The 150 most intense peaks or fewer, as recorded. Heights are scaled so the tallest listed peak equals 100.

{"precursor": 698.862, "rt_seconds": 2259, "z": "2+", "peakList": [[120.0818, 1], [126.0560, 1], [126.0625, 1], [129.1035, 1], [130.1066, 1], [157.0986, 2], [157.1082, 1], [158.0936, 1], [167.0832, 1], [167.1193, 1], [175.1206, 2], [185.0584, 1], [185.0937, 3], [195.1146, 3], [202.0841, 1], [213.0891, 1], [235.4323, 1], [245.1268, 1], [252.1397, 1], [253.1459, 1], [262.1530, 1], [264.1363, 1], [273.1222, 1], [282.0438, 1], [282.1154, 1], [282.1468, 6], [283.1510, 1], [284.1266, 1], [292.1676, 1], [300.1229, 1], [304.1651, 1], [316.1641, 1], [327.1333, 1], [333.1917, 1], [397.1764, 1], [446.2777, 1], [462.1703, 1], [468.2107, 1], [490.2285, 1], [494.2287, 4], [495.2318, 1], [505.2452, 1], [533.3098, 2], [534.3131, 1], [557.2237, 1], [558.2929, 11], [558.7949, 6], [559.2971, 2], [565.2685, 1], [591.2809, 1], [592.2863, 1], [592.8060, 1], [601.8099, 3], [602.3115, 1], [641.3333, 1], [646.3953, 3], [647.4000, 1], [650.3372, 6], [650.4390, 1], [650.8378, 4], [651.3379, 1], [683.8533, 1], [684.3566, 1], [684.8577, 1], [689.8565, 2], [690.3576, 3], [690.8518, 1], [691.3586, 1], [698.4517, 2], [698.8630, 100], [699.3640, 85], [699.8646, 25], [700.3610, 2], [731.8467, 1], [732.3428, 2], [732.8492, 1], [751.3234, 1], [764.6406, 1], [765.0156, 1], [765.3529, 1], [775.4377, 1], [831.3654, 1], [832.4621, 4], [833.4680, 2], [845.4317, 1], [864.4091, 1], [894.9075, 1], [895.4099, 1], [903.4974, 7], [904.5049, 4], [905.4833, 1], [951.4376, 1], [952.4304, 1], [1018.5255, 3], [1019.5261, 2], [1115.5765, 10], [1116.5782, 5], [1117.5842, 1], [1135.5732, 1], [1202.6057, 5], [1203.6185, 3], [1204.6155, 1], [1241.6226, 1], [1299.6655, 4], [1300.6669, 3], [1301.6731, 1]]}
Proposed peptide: PPSPDAGELSLASR 99%
PTMs: none | Elemental formula: C59H97N17O22 | Monoisotopic mass: 1395.6994 Da | Organism: Homo sapiens | Precursor neutral mass: 1395.709 Da
What each peak is: [(157.10, "internal-PS-CO"), (157.11, "y1-H2O"), (158.09, "y1-NH3"), (167.08, "internal-PS-H2O"), (167.12, "a2"), (175.12, "y1"), (185.09, "internal-PS"), (195.11, "b2"), (213.09, "internal-PD"), (245.13, "y2-NH3"), (262.15, "y2"), (264.14, "b3-H2O"), (282.15, "b3"), (283.15, "b3 13C"), (284.13, "internal-PDA"), (300.12, "internal-SPD"), (316.16, "y3-NH3"), (333.19, "y3"), (397.18, "internal-PSPD"), (446.28, "y4"), (468.21, "internal-PSPDA"), (494.23, "b5"), (495.23, "b5 13C"), (533.31, "y5"), (534.31, "y5 13C"), (558.29, "y11^2"), (558.79, "y11^2 13C"), (559.30, "y11^2 13C2"), (565.27, "b6"), (592.81, "y12-H2O^2"), (601.81, "y12^2"), (602.31, "y12^2 13C"), (641.33, "y13-H2O^2"), (646.40, "y6"), (647.40, "y6 13C"), (650.34, "y13^2"), (650.84, "y13^2 13C"), (651.34, "y13^2 13C2"), (689.86, "precursor-H2O^2"), (690.36, "precursor-NH3^2"), (698.86, "precursor^2"), (699.36, "precursor^2 13C"), (699.86, "precursor^2 13C2"), (700.36, "precursor^2 13C3"), (775.44, "y7"), (832.46, "y8"), (833.47, "y8 13C"), (864.41, "b9"), (903.50, "y9"), (904.50, "y9 13C"), (1018.53, "y10"), (1019.53, "y10 13C"), (1115.58, "y11"), (1116.58, "y11 13C"), (1117.58, "y11 13C2"), (1135.57, "b12"), (1202.61, "y12"), (1203.62, "y12 13C"), (1204.62, "y12 13C2"), (1299.67, "y13"), (1300.67, "y13 13C"), (1301.67, "y13 13C2")]

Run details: Species: Homo sapiens. Peptide fragmentation: HCD.